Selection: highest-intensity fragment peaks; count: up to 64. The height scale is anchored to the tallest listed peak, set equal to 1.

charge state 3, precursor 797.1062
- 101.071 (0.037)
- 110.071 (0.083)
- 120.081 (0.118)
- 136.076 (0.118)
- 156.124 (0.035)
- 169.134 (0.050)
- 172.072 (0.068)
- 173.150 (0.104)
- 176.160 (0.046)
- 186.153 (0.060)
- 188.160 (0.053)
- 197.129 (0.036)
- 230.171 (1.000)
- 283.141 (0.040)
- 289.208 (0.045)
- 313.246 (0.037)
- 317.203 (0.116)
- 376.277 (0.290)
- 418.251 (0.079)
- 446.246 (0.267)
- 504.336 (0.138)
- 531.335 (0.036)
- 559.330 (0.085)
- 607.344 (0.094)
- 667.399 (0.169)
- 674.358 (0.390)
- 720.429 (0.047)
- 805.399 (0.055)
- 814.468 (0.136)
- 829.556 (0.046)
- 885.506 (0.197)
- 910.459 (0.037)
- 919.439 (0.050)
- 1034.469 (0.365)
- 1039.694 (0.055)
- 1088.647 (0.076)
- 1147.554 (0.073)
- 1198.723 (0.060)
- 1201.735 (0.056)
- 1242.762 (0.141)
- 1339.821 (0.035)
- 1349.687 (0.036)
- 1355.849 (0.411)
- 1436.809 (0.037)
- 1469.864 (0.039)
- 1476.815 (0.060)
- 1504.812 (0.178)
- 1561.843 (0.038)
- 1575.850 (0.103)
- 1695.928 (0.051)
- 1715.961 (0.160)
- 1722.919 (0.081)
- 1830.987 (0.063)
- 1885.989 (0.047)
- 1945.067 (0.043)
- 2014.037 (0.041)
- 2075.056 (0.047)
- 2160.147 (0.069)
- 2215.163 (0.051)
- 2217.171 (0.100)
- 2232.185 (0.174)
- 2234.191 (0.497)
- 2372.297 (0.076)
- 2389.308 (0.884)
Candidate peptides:
* [TMT6plex]-SEIDMNDIK[TMT6plex]AFYQK[TMT6plex] [firm, 99%]
Formula: C99[13C]12H176N21[15N]3O31S; Theoretical neutral mass: 2388.2968 Da; Bond coverage: 13 of 13; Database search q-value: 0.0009; Taxon: Homo sapiens; Order taken from the database: none
Fragment ions:
- 101.071 (0.037) <Q immonium>
- 110.071 (0.083) <unassigned>
- 120.081 (0.118) <F immonium>
- 136.076 (0.118) <Y immonium>
- 156.124 (0.035) <unassigned>
- 169.134 (0.050) <unassigned>
- 172.072 (0.068) <unassigned>
- 173.150 (0.104) <unassigned>
- 176.160 (0.046) <unassigned>
- 186.153 (0.060) <unassigned>
- 188.160 (0.053) <unassigned>
- 197.129 (0.036) <unassigned>
- 230.171 (1.000) <intact tag>
- 283.141 (0.040) <unassigned>
- 289.208 (0.045) <a1>
- 313.246 (0.037) <unassigned>
- 317.203 (0.116) <b1>
- 376.277 (0.290) <y1>
- 418.251 (0.079) <a2>
- 446.246 (0.267) <b2>
- 504.336 (0.138) <y2>
- 531.335 (0.036) <a3>
- 559.330 (0.085) <b3>
- 607.344 (0.094) <unassigned>
- 667.399 (0.169) <y3>
- 674.358 (0.390) <b4>
- 720.429 (0.047) <unassigned>
- 805.399 (0.055) <b5>
- 814.468 (0.136) <y4>
- 829.556 (0.046) <unassigned>
- 885.506 (0.197) <y5>
- 910.459 (0.037) <unassigned>
- 919.439 (0.050) <b6>
- 1034.469 (0.365) <b7>
- 1039.694 (0.055) <unassigned>
- 1088.647 (0.076) <unassigned>
- 1147.554 (0.073) <b8>
- 1198.723 (0.060) <unassigned>
- 1201.735 (0.056) <unassigned>
- 1242.762 (0.141) <y6>
- 1339.821 (0.035) <unassigned>
- 1349.687 (0.036) <unassigned>
- 1355.849 (0.411) <y7>
- 1436.809 (0.037) <unassigned>
- 1469.864 (0.039) <unassigned>
- 1476.815 (0.060) <a9>
- 1504.812 (0.178) <b9>
- 1561.843 (0.038) <unassigned>
- 1575.850 (0.103) <b10>
- 1695.928 (0.051) <unassigned>
- 1715.961 (0.160) <y10>
- 1722.919 (0.081) <b11>
- 1830.987 (0.063) <y11>
- 1885.989 (0.047) <b12>
- 1945.067 (0.043) <unassigned>
- 2014.037 (0.041) <b13>
- 2075.056 (0.047) <unassigned>
- 2160.147 (0.069) <unassigned>
- 2215.163 (0.051) <unassigned>
- 2217.171 (0.100) <unassigned>
- 2232.185 (0.174) <unassigned>
- 2234.191 (0.497) <unassigned>
- 2372.297 (0.076) <unassigned>
- 2389.308 (0.884) <precursor>

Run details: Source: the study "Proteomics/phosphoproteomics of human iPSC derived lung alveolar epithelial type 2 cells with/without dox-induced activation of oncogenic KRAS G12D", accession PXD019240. Sample species: Homo sapiens. Recorded for this sample: strain: iPSC line with NKX2-1 GFP and SFTPC tdTomato reporters; material: iPSC-derived alveolar epithelial type 2 cells; genotype: doxycycline-inducible KRAS G12D in AAVS1; extract: whole proteome; tmt mix: doxycycline vs vehicle. Proteins were subjected to digestion with trypsin. MS/MS acquired on Q Exactive HF-X. These are deconvoluted peaks, so an ion of higher charge, the precursor included, can appear at its 1+ m/z.